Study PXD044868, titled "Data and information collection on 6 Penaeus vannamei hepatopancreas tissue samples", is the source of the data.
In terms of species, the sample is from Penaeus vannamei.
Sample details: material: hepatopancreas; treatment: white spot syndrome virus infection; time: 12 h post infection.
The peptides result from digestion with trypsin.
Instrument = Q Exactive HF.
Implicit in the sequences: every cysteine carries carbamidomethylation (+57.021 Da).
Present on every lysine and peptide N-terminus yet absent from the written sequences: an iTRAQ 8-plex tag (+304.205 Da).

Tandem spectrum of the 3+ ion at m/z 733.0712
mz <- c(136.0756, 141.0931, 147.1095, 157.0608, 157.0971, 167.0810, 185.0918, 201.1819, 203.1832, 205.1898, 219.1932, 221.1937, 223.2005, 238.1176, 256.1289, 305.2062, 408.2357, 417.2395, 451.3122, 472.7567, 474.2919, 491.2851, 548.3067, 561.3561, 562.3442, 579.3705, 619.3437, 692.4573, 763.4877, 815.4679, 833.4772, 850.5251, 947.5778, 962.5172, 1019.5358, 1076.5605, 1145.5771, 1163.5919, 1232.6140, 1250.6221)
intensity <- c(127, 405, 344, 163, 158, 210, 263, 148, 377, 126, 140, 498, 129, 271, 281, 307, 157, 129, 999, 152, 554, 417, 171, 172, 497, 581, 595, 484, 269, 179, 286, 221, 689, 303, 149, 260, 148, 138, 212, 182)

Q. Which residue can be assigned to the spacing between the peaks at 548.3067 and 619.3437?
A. Peak-to-peak difference 71.0370; matches alanine (A), residue mass 71.0371.

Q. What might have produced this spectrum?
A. WGALTEGGSSPSALQK [firm, 99%]

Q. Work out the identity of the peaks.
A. {"157.0971": "SP-CO internal", "167.0810": "SP-H2O internal", "185.0918": "SP internal", "238.1176": "PSA-H2O internal", "256.1289": "PSA internal", "451.3122": "y1", "474.2919": "y6++", "491.2851": "b1", "548.3067": "b2", "562.3442": "y2-NH3", "579.3705": "y2", "619.3437": "b3", "692.4573": "y3", "763.4877": "y4", "815.4679": "b5-H2O", "833.4772": "b5", "850.5251": "y5", "947.5778": "y6", "962.5172": "b6", "1019.5358": "b7", "1076.5605": "b8", "1145.5771": "b9-H2O", "1163.5919": "b9", "1232.6140": "b10-H2O", "1250.6221": "b10"}

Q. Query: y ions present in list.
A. y1, y2, y3, y4, y5 and y6.

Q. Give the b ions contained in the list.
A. b1, b2, b3, b5, b6, b7, b8, b9 and b10.

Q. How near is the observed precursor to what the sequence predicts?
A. That is an error of -3.7 ppm, since the calculated m/z is 733.0739.